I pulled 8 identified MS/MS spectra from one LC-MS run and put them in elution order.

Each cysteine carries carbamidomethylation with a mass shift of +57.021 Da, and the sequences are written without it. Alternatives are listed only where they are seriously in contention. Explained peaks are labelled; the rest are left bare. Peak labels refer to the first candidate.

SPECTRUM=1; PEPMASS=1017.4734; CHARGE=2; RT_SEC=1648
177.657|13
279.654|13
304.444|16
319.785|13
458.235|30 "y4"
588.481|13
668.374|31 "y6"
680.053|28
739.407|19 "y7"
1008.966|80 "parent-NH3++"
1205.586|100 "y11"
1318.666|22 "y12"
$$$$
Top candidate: QEGESGQISSYEAPIHSSK, 90%

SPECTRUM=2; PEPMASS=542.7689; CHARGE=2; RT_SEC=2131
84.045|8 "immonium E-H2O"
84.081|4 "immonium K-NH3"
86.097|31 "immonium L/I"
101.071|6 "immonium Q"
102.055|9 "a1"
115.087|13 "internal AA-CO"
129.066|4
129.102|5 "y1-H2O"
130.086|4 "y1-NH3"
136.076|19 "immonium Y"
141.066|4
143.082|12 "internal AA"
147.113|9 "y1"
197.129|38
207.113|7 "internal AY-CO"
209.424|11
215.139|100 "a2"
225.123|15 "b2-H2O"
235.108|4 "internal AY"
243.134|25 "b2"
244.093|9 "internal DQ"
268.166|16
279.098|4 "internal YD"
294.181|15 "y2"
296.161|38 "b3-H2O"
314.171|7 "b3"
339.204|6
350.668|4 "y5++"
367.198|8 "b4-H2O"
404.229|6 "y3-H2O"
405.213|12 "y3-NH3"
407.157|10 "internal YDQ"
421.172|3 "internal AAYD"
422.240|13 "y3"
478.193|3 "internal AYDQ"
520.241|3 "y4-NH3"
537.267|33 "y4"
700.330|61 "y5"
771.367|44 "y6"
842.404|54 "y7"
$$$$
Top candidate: ELAAYDQFK, 99%

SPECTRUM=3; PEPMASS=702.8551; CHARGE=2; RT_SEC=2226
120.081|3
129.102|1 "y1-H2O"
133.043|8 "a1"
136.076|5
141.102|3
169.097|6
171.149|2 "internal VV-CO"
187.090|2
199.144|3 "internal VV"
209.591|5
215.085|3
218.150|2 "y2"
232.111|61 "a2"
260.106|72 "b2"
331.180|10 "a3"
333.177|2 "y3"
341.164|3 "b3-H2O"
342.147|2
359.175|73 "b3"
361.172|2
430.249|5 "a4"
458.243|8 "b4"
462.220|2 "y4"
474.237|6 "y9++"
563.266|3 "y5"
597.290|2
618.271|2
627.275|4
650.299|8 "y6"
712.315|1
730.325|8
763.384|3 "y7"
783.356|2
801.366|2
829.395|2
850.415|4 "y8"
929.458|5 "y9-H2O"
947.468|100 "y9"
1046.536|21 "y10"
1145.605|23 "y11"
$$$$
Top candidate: CVVVPSISTEDAK, 99%

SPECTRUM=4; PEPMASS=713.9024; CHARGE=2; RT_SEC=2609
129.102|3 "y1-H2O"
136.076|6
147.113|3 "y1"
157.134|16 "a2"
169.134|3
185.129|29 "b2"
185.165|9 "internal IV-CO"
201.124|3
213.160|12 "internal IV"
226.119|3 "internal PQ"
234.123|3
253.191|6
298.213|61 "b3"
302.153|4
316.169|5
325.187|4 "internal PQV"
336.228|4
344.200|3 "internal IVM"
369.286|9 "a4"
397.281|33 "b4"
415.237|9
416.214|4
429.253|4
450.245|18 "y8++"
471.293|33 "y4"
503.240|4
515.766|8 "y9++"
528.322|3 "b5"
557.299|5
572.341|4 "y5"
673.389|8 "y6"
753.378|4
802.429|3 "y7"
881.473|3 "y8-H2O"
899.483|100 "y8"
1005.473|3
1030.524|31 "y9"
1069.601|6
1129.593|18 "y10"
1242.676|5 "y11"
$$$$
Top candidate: AIIVMPETTPQVK, 99%

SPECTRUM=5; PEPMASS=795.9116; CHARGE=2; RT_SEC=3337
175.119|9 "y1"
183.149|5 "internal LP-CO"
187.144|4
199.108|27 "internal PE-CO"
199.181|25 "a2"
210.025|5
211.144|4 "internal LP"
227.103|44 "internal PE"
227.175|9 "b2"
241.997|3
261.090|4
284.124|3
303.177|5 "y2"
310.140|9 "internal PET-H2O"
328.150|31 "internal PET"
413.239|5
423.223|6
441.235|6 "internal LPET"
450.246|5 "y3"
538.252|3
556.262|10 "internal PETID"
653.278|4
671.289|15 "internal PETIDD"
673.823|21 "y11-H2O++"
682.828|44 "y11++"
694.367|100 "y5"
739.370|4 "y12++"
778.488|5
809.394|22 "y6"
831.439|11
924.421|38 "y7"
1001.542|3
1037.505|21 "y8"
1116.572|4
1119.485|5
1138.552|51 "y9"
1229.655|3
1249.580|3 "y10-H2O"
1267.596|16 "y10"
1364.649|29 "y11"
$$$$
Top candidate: ILPETIDDPFFQR, 99%

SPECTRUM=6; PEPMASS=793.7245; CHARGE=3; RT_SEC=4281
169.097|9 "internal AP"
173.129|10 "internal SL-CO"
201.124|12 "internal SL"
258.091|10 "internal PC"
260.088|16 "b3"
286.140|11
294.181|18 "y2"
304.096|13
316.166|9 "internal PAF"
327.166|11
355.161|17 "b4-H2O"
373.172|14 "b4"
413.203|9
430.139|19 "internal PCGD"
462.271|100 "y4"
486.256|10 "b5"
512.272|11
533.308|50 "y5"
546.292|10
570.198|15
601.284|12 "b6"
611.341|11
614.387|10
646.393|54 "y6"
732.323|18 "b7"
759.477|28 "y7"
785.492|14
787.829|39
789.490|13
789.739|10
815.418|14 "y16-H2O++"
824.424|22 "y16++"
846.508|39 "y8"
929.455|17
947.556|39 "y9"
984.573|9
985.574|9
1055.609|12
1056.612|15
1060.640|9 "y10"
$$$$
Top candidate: GDSLLDMPCGDGTLTSLLAPAFK, 99%

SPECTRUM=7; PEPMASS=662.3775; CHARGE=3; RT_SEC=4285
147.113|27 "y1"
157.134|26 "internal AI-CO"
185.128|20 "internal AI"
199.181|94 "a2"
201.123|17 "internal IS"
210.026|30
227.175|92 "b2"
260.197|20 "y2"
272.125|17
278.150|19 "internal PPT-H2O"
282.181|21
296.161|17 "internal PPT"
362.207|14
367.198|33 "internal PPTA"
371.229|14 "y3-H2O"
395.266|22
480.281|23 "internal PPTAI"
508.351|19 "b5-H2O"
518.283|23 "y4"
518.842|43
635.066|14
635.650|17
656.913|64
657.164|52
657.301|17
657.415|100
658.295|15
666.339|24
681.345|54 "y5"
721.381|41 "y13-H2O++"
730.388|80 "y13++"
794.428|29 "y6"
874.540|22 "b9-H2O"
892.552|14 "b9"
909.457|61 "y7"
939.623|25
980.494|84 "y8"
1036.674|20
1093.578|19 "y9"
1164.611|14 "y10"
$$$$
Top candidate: LLISVPPTAIADLYEELK, 99%

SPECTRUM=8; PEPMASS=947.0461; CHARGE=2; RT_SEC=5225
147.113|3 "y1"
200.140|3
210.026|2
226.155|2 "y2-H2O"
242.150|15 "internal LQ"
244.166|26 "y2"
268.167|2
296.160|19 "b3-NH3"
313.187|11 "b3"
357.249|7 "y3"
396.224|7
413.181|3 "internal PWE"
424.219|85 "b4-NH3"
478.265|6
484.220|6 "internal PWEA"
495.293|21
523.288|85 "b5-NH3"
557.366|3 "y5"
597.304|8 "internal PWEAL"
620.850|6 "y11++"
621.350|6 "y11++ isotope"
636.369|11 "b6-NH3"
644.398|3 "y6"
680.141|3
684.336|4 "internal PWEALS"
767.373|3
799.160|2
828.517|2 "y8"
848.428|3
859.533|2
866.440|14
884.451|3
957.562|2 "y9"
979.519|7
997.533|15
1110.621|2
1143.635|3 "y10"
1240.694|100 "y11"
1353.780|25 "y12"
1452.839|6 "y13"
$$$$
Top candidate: QALQVLPWEALSTVIPK, 98%

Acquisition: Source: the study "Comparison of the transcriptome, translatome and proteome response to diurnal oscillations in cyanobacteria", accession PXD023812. Source species: Synechocystis sp. PCC 6803 substr. GT-I. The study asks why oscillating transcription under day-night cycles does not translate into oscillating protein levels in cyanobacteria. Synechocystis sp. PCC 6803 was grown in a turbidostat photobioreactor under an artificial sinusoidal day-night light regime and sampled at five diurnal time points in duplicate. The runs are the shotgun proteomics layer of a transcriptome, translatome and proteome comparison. Bead-beating lysis in 8 M urea/TEAB, DTT/CAA reduction-alkylation, Lys-C then trypsin digestion, C18 Sep-Pak cleanup; nanoLC on 50 cm C18 column, 90 min gradient, Q Exactive HF data-dependent Top 8 acquisition. Sample details: strain: PCC 6803 substrain GT-I; material: cells; medium: BG-11; setting: turbidostat photobioreactor, artificial day-night light regime, 7% CO2. Digestion enzyme: trypsin. Tandem mass spectra were obtained on Q Exactive HF by means of HCD fragmentation.